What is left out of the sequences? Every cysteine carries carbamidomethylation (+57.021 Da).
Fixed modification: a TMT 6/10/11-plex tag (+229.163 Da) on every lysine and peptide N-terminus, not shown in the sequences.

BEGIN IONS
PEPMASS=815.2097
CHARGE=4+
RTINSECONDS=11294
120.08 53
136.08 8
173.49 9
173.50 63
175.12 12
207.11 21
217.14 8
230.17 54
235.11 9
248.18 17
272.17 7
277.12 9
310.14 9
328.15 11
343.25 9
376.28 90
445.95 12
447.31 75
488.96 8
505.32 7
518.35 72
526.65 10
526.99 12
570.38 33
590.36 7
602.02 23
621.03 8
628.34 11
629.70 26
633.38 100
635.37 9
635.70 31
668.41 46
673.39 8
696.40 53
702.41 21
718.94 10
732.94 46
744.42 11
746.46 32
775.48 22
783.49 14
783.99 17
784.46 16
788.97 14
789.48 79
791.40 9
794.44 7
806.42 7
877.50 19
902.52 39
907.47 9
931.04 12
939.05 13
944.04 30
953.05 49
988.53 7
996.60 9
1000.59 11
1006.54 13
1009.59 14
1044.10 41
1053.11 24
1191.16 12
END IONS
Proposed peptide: FKKEDEIPETISFEMLDAAK (confident, 99%)
PTMs: only the fixed ones
Chemical formula: C137[13C]16H245N27[15N]4O43S
Monoisotopic mass: 3256.8076 Da
Error: +0.6 ppm
Share of listed intensity explained: 71%
Bonds covered: 14 of 19
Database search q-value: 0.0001
Residues the ladder does not order: F1-D5, P8-E9
Peak identities: 376.28 [y1+], 447.31 [y2+], 518.35 [y3+], 633.38 [y4+], 746.46 [y5+], 877.50 [y6+], 1006.54 [y7+], 668.41 [b5++], 445.95 [b5+++], 732.94 [b6++], 488.96 [b6+++], 789.48 [b7++], 526.65 [b7+++], 902.52 [b9++], 602.02 [b9+++], 953.05 [b10++], 635.70 [b10+++], 1009.59 [b11++], 673.39 [b11+++], 1053.11 [b12++], 702.41 [b12+++], 1191.16 [b14++], 794.44 [b14+++], 988.53 [y7-H2O+], 944.04 [b10-H2O++], 1000.59 [b11-H2O++], 1044.10 [b12-H2O++], 207.11 [internal SF-CO], 235.11 [internal SF], 277.12 [internal FE], 310.14 [internal PET-H2O], 328.15 [internal PET], 120.08 [immonium F], 230.17 [cleaved tag], 526.99 [b7+++ iso1]

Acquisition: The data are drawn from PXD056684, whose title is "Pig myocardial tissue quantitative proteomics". Source organism: Sus scrofa domesticus. The proteins underwent trypsin digestion. MS/MS on Orbitrap Fusion, fragmentation by HCD.